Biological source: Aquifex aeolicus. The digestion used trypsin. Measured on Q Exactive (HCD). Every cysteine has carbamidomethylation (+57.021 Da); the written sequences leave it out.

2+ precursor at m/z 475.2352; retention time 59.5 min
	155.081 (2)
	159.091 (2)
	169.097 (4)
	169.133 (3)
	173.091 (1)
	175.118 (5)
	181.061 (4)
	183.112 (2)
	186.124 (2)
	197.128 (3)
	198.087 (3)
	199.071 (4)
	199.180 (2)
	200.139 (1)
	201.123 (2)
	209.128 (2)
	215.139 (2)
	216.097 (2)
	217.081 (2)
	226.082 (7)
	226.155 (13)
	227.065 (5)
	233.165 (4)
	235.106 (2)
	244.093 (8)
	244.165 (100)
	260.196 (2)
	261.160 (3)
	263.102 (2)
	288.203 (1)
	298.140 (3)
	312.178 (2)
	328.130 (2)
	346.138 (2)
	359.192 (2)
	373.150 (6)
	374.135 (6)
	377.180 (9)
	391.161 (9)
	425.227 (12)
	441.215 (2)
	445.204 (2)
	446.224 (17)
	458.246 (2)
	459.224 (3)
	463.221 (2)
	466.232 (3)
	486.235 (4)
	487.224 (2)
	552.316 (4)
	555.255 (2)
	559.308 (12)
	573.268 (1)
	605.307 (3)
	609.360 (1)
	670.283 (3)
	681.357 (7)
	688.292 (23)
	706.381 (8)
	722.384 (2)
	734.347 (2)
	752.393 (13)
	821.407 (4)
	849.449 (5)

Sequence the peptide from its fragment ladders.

The uncharged mass of the precursor at m/z 475.2352 (2+) is 948.456 Da.

In the y series, reading runs from the C-terminus and begins at water plus a proton (19.018):
y2 244.165: +225.147 = perhaps K + P (order unknown)
y3 359.192: +115.027 = D
y4 446.224: +87.032 = S
y5 559.308: +113.084 = L/I
y6 706.381: +147.073 = F
y7 821.407: +115.026 = D
What remains between the final y ion and the whole peptide (MH+)? 128.06 = Q

b series | from N-terminus | start H+ (1.007):
b2 244.093: +243.086 = perhaps D + Q, or E + N, or G + W (order unknown)
b3 391.161: +147.068 = F

Partial sequence: QDFLSD<gap 225.147>. L stands for leucine or isoleucine, which have the same mass.

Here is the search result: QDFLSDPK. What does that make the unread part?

PK weighs 225.148, for the gap of 225.147.
Calculated mass 948.455 Da; observed 948.456 Da.

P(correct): 99%
Assigned peaks:
244.17 y2
359.19 y3
446.22 y4
559.31 y5
706.38 y6
821.41 y7
244.09 b2
391.16 b3
226.16 y2-H2O
226.08 b2-H2O
227.07 b2-NH3
373.15 b3-H2O
374.14 b3-NH3
486.24 b4-H2O
573.27 b5-H2O
688.29 b6-H2O
216.10 a2
466.23 precursor-H2O++
183.11 internal LS-H2O
201.12 internal LS
233.17 internal FL-CO
235.11 internal DF-CO
261.16 internal FL
263.10 internal DF
463.22 internal DFLS